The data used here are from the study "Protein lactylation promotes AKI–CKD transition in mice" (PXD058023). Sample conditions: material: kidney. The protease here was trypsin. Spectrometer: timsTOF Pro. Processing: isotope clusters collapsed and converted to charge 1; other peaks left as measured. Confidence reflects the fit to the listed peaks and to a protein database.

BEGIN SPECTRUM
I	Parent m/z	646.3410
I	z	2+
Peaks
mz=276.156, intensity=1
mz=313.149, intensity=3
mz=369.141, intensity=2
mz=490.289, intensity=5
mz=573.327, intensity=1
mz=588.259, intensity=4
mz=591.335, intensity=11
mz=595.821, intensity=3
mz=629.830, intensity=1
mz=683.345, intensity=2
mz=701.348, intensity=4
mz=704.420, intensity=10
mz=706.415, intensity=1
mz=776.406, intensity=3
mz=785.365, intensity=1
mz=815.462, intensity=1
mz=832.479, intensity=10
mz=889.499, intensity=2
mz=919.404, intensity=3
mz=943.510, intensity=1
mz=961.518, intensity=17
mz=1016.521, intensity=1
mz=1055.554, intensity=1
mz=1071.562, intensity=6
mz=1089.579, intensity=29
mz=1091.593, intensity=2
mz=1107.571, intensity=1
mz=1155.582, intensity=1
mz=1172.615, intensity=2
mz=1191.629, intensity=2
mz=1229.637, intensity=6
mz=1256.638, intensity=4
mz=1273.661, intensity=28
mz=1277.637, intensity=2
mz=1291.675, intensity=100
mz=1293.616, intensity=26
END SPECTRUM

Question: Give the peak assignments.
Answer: 1291.675 -> prec, 1089.579 -> y8, 961.518 -> y7, 591.335 -> y4, 704.420 -> y5, 832.479 -> y6, 1071.562 -> y8-H2O, 490.289 -> y3, 701.348 -> b6, 588.259 -> b5, 595.821 -> y9²⁺, 313.149 -> b3-H2O, 1172.615 -> y9-H2O, 683.345 -> b6-H2O, 276.156 -> y2, 1016.521 -> b8, 573.327 -> y4-H2O, 943.510 -> y7-H2O, 785.365 -> b7-NH3

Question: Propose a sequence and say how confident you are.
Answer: {"TTQEQLTK[hydroxyisobutyryl]EK": "probable, 90%"}

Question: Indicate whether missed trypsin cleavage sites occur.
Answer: None were missed.